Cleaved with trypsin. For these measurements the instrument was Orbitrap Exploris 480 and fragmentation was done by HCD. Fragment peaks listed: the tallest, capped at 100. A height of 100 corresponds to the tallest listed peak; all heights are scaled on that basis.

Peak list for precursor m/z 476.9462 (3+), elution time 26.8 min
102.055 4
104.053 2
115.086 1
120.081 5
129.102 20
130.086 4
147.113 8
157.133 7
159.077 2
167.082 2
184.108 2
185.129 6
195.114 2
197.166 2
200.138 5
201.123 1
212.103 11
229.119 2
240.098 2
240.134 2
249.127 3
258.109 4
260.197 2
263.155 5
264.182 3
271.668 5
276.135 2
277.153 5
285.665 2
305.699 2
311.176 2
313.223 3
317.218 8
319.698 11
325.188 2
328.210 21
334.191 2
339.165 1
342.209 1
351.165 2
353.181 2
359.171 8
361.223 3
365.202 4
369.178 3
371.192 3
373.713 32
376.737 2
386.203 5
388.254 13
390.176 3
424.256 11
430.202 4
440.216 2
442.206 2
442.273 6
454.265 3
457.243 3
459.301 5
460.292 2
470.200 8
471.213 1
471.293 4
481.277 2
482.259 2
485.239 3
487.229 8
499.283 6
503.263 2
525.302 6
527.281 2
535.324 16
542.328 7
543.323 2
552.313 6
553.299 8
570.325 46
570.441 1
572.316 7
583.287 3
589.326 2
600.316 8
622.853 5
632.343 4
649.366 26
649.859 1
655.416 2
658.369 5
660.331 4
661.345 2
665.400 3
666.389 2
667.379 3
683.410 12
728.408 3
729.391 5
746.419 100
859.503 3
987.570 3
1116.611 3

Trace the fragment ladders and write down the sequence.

Neutral mass 1427.817 Da (precursor m/z 476.9462, 3+).

y ladder, read from the C-terminal end, beginning with water plus a proton (19.018):
y1 147.113: +128.095 = K
y2 260.197: +113.084 = L/I
y3 317.218: +57.021 = G
y4 388.254: +71.036 = A
y5 535.324: +147.070 = F
y6 649.366: +114.042 = N
y7 746.419: +97.053 = P
y8 859.503: +113.084 = L/I
y9 987.570: +128.067 = Q
y10 1116.611: +129.041 = E
Last y -> MH+ (whole peptide): 312.21 = perhaps R + R

b series, N-terminal end first, starting from the mass of a proton (1.007):
b2 185.129: +184.122 = a gap consistent with A + L/I
b3 313.223: +128.094 = K
b5 570.325: +257.102 = a gap consistent with A + W, or E + Q
b6 683.410: +113.085 = L/I

From these steps alone: (184.122 Da)KEQLPNFAGLK. Mass does not tell L from I, so L stands for either.

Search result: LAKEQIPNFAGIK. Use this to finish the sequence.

- LA: calculated 184.121, observed 184.122
The whole peptide comes to 1427.814 Da, against 1427.817 measured.

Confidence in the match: 0.99
Assignments: E immonium (102.055), F immonium (120.081), y1-H2O (129.102), y1-NH3 (130.086), y1 (147.113), a2 (157.133), internal PN-CO (184.108), b2 (185.129), internal AK (200.138), internal PN (212.103), internal EQ-H2O (240.098), internal EQ (258.109), y2 (260.197), internal FAG (276.135), b5-NH3^2+ (277.153), b5^2+ (285.665), b3 (313.223), y3 (317.218), y6^2+ (325.188), b6^2+ (342.209), internal EQI-H2O (353.181), internal PNF (359.171), y7-NH3^2+ (365.202), internal EQI (371.192), y7^2+ (373.713), internal KEQ (386.203), y4 (388.254), internal NFAG (390.176), b4-H2O (424.256), internal AKEQ (457.243), internal PNFAG (487.229), y5 (535.324), a5 (542.328), b5-H2O (552.313), b5-NH3 (553.299), b5 (570.325), internal PNFAGI (600.316), y11^2+ (622.853), y6-NH3 (632.343), y6 (649.366), y12-NH3^2+ (649.859), a6 (655.416), y12^2+ (658.369), b6-H2O (665.400), b6 (683.410), y7-NH3 (729.391), y7 (746.419), y8 (859.503), y9 (987.570), y10 (1116.611)